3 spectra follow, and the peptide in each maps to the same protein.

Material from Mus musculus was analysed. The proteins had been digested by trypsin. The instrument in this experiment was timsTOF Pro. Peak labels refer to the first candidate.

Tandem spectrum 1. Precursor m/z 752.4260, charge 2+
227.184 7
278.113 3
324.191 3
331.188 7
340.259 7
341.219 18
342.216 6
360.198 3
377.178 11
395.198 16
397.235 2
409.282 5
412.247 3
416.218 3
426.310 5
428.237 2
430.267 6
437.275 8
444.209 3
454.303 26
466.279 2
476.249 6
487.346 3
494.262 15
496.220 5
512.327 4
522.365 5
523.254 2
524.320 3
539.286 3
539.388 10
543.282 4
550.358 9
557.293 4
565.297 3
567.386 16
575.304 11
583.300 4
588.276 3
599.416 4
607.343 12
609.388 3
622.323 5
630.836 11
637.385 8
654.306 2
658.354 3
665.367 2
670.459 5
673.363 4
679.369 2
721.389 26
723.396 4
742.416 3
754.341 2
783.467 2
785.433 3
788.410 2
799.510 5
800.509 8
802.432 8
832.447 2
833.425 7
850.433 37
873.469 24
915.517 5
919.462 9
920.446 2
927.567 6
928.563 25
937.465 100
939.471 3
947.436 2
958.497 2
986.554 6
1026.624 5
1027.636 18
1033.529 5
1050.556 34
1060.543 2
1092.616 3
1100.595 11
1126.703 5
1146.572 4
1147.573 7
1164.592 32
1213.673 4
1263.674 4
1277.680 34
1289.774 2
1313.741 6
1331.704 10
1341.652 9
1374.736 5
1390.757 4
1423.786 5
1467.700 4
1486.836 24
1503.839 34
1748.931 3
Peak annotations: 340.259 [b3], 341.219 [LLN internal], 395.198 [y3], 426.310 [a4], 430.267 [y4-CH4SO], 437.275 [b4-NH3], 444.209 [NLSE internal], 454.303 [b4], 476.249 [y4-H2O], 494.262 [y4], 539.388 [a5], 550.358 [b5-NH3], 567.386 [b5], 607.343 [y5], 630.836 [y11-NH3 2+], 637.385 [b6-NH3], 721.389 [y6], 783.467 [b7], 850.433 [y7], 873.469 [y8-CH4SO], 919.462 [y8-H2O], 920.446 [y8-NH3], 937.465 [y8], 986.554 [y9-CH4SO], 1033.529 [y9-NH3], 1050.556 [y9], 1092.616 [b10-NH3], 1100.595 [y10-CH4SO], 1146.572 [y10-H2O], 1147.573 [y10-NH3], 1164.592 [y10], 1213.673 [y11-CH4SO], 1277.680 [y11], 1390.757 [y12], 1503.839 [precursor]
Likeliest peptide: LLLNLSENLVM(+15.99)TK, confident, 99%

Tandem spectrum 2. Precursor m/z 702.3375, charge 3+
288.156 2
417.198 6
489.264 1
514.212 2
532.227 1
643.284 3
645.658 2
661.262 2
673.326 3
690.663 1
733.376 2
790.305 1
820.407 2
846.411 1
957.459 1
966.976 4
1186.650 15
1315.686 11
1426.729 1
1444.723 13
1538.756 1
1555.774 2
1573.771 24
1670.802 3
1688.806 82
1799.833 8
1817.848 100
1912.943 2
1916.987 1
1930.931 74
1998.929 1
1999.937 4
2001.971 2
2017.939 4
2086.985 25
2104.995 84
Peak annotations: 288.156 [b3], 417.198 [b4], 514.212 [b5-H2O], 532.227 [b5], 661.262 [b6], 673.326 [y17 3+], 733.376 [y6], 790.305 [b7], 820.407 [y7], 957.459 [y16-NH3 2+], 1186.650 [y10], 1315.686 [y11], 1426.729 [y12-H2O], 1444.723 [y12], 1555.774 [y13-H2O], 1573.771 [y13], 1670.802 [y14-H2O], 1688.806 [y14], 1799.833 [y15-H2O], 1817.848 [y15], 1912.943 [y16-H2O], 1930.931 [y16], 1999.937 [y17-H2O], 2017.939 [y17], 2104.995 [precursor]
Likeliest peptide: SSLEDEEEPIRSPWFGAR, confident, 99%

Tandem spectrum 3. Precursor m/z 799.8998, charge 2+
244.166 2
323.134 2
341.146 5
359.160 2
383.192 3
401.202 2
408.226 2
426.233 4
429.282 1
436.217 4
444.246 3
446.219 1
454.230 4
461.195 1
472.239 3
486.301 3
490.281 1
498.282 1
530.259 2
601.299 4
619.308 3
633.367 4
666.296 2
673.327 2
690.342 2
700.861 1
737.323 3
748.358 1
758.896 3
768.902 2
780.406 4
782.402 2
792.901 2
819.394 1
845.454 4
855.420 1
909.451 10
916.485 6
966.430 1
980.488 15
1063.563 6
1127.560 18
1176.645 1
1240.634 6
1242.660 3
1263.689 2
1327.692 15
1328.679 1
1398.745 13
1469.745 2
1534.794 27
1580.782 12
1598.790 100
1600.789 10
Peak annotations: 244.166 [y2], 341.146 [b4-H2O], 359.160 [b4], 429.282 [y4], 444.246 [a5], 446.219 [y8-H2O 2+], 454.230 [b5-H2O], 472.239 [b5], 486.301 [y5], 601.299 [b6-H2O], 619.308 [b6], 633.367 [y6], 690.342 [b7], 780.406 [y7], 819.394 [b8], 845.454 [y8-CH4SO], 909.451 [y8], 916.485 [y9-CH4SO], 966.430 [b9], 980.488 [y9], 1063.563 [y10-CH4SO], 1127.560 [y10], 1176.645 [y11-CH4SO], 1240.634 [y11], 1327.692 [y12], 1469.745 [y14], 1598.790 [precursor]
Likeliest peptide: EAASLFAEM(+15.99)FGGKPK, confident, 99%

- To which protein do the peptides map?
  G-protein coupled receptor-associated sorting protein 1 (Gprasp1, Q5U4C1).

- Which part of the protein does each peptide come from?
  SSLEDEEEPIRSPWFGAR (628-645), EAASLFAEMFGGKPK (1033-1047), LLLNLSENLVMTK (1249-1261).

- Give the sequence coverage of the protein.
  46 of the 1347 residues, or 3%.